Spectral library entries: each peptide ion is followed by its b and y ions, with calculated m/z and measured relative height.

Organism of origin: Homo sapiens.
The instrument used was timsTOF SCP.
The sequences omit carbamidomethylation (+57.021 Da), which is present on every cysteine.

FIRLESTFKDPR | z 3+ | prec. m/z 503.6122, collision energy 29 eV
272.172/51 [y2]
515.294/73 [y4]
530.345/27 [b4]
619.332/100 [b10++]
659.388/34 [b5]
662.362/50 [y5]
746.420/48 [b6]
847.467/51 [b7]
994.536/31 [b8]

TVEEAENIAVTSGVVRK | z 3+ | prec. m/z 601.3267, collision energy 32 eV
201.123/24 [b2]
303.214/23 [y2]
330.166/43 [b3]
402.282/27 [y3]
423.264/27 [y8++]
459.209/23 [b4]
530.246/58 [b5]
558.372/58 [y5]
572.346/27 [y11++]
636.867/3 [y12++]
645.404/40 [y6]
659.288/24 [b6]
672.386/38 [y13++]
736.907/60 [y14++]
746.452/100 [y7]
773.331/23 [b7]
801.428/36 [y15++]
845.520/31 [y8]
850.963/36 [y16++]
886.415/15 [b8]
916.557/37 [y9]
957.452/27 [b9]
1029.641/12 [y10]
1143.684/4 [y11]

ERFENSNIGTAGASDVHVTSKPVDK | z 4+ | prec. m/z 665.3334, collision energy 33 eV
439.194/80 [b7++]
458.261/53 [y4]
505.785/100 [y9++]
562.262/36 [b4]
656.349/7 [y12++]
676.305/27 [b5]
720.378/63 [y14++]
755.897/70 [y15++]
774.436/62 [y7]
806.420/67 [y16++]
834.931/46 [y17++]
873.504/51 [y8]
877.380/70 [b7]
1010.563/29 [y9]

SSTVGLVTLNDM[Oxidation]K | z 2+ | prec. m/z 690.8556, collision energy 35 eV
276.119/100 [b3]
294.148/56 [y2]
375.187/40 [b4]
409.175/67 [y3]
432.209/60 [b5]
523.218/86 [y4]
545.293/36 [b6]
636.302/34 [y5]
644.361/66 [b7]
737.350/95 [y6]
836.418/57 [y7]
949.502/60 [y8]
1006.524/54 [y9]
1105.592/12 [y10]

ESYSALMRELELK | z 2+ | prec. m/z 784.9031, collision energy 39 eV
260.197/41 [y2]
389.239/44 [y3]
467.177/100 [b4]
502.324/86 [y4]
538.214/50 [b5]
631.366/35 [y5]
1031.592/29 [y8]
1309.609/39 [b11]
1422.693/36 [b12]

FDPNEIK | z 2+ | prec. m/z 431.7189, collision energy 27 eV
263.103/100 [b2]
389.239/38 [y3]
503.282/47 [y4]
600.335/91 [y5]
715.362/55 [y6]

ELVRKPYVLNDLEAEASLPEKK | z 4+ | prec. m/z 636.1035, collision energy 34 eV
243.134/33 [b2]
251.155/10 [y4++]
275.208/14 [y2]
342.202/13 [b3]
351.213/37 [y6++]
386.732/46 [y7++]
404.250/20 [y3]
451.253/3 [y8++]
493.295/20 [b8++]
498.303/25 [b4]
501.303/100 [y4]
614.387/22 [y5]
626.398/20 [b5]
664.372/30 [b11++]
665.348/3 [y12++]
701.419/36 [y6]
720.914/45 [b12++]
722.370/22 [y13++]
772.456/16 [y7]
778.912/16 [y14++]
785.435/32 [b13++]
820.954/29 [b14++]
885.475/20 [b15++]
886.515/7 [b7]
901.499/11 [y8]
964.510/9 [b17++]
972.536/5 [y9]
985.583/21 [b8]
1098.667/17 [b9]
1101.579/2 [y10]
1329.690/19 [y12]

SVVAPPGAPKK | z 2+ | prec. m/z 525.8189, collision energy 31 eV
286.176/27 [b3]
357.213/29 [b4]
372.261/34 [y3]
443.298/29 [y4]
500.319/38 [y5]
597.372/50 [y6]
608.340/33 [b7]
679.377/17 [b8]
694.425/100 [y7]
765.462/44 [y8]
864.530/26 [y9]
963.599/21 [y10]

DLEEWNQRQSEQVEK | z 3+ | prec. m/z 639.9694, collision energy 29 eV
229.118/23 [b2]
358.161/22 [b3]
487.203/22 [b4]
502.262/35 [y8++]
503.282/27 [y4]
536.246/20 [b8++]
566.291/30 [y9++]
623.313/18 [y10++]
632.325/11 [y5]
643.792/23 [b10++]
673.283/24 [b5]
708.313/20 [b11++]
716.352/23 [y11++]
719.357/18 [y6]
772.342/26 [b12++]
780.874/56 [y12++]
845.395/100 [y13++]
847.416/21 [y7]

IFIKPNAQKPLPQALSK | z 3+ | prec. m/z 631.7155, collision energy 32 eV
261.160/87 [b2]
347.229/75 [y3]
374.244/74 [b3]
418.266/39 [y4]
427.261/100 [y8++]
491.308/62 [y9++]
520.816/88 [b9++]
546.325/65 [y5]
569.343/25 [b10++]
643.377/67 [y6]
696.404/76 [y13++]
738.440/61 [b13++]
756.461/61 [y7]
760.451/58 [y14++]
773.959/88 [b14++]
784.472/35 [b7]
816.993/46 [y15++]
853.514/65 [y8]
874.017/88 [b16++]
890.528/82 [y16++]
912.530/14 [b8]
981.609/80 [y9]
1109.668/40 [y10]
1250.762/33 [b11]

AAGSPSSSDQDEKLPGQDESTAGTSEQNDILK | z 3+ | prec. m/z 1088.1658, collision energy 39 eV
287.135/37 [b4]
687.313/100 [b14++]
760.311/37 [b9]
885.892/45 [b18++]
945.440/67 [y18++]
946.484/63 [y8]
1001.982/71 [y19++]
1104.553/43 [y10]
1130.551/54 [y21++]

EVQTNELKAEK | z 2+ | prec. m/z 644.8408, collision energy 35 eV
229.118/57 [b2]
276.155/56 [y2]
347.193/37 [y3]
357.177/62 [b3]
458.225/63 [b4]
475.287/73 [y4]
572.267/50 [b5]
588.372/45 [y5]
717.414/68 [y6]
814.394/37 [b7]
831.457/60 [y7]
932.505/100 [y8]
942.489/32 [b8]
1013.526/22 [b9]
1060.563/50 [y9]

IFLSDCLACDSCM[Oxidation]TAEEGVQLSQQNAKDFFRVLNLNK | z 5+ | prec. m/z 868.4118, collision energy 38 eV
261.156/38 [y2]
261.160/27 [b2]
374.240/100 [y3]
374.244/64 [b3]
488.283/41 [y4]
576.303/4 [b5]
601.367/30 [y5]
736.333/32 [b6]
961.516/17 [y16++]
1018.058/44 [y17++]